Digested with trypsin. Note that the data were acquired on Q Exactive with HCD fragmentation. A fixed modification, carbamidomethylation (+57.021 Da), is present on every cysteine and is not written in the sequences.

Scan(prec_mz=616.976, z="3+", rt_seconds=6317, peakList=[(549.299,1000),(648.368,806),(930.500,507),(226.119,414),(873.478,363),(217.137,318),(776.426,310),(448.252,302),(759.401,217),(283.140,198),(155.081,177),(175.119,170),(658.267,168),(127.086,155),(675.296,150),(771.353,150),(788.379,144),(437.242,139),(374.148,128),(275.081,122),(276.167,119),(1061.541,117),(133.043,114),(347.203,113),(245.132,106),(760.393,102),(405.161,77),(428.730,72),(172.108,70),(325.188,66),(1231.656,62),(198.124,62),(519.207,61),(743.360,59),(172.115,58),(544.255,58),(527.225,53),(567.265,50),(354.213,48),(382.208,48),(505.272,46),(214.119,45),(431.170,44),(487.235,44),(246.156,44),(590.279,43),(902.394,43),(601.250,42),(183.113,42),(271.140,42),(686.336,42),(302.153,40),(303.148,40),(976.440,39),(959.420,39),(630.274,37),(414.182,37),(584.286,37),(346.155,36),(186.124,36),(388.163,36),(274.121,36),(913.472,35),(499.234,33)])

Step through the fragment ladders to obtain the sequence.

The precursor appears at m/z 616.976 with charge 3+; its neutral mass is 1847.906 Da.

y series read C-terminus first; origin at water plus a proton (19.018):
y1 175.119: +156.101 = R
y2 246.156: +71.037 = A
y3 347.203: +101.047 = T
y4 448.252: +101.049 = T
y5 549.299: +101.047 = T
y6 648.368: +99.069 = V
y7 776.426: +128.058 = Q
y8 873.478: +97.052 = P
y9 930.500: +57.022 = G
y10 1061.541: +131.041 = M
y12 1231.656: +170.115 = possibly A + V, or G + L/I
Remainder from the last y ion to MH+: 617.26 = a gap that this step does not resolve

b ions read from the N-terminal end; the starting point is a proton (1.007):
b2 245.132: +244.125 = possibly F + P, or L/I + M
b3 405.161: +160.029 = C(+57.02)
b4 519.207: +114.046 = N
b? 675.296: +156.089 = possibly R, or G + V
b? 788.379: +113.083 = L/I
b? 976.440: +188.061 = possibly G + M, or S + T

The complement of y 1231.656 lies 99.06 from b 519.207: V
The complement of y 1231.656 lies 57.03 from b 675.296: G

What the steps support is <244.125>CNVGLMGPQVTTTAR; they leave the rest open. Leu and Ile weigh the same, so both are written L.

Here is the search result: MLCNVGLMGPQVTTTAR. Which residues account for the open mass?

244.125: ML, 244.125 by calculation
Calculated mass 1847.906 Da; observed 1847.906 Da.

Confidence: 0.99
Peak identities:
ion	m/z
int GP-CO	127.086
imm. C(cam)	133.043
int GP	155.081
y1	175.119
int NV-CO	186.124
int PQ-CO	198.124
int NV	214.119
a2	217.137
int PQ	226.119
b2	245.132
y2	246.156
int NVG	271.140
int LC	274.121
int CN	275.081
int GPQ	283.140
int GLM	302.153
int PQV	325.188
y3	347.203
int CNV	374.148
int GPQV	382.208
int LCN	388.163
b3	405.161
int MGPQ	414.182
y8-NH3^2	428.730
int CNVG	431.170
y8^2	437.242
y4	448.252
int LCNV	487.235
b4	519.207
y5	549.299
b5-NH3	601.250
y6	648.368
b6-NH3	658.267
b6	675.296
y7-NH3	759.401
b7-NH3	771.353
y7	776.426
b7	788.379
y8	873.478
b8-NH3	902.394
y9-NH3	913.472
y9	930.500
b9-NH3	959.420
b9	976.440
y10	1061.541
y12	1231.656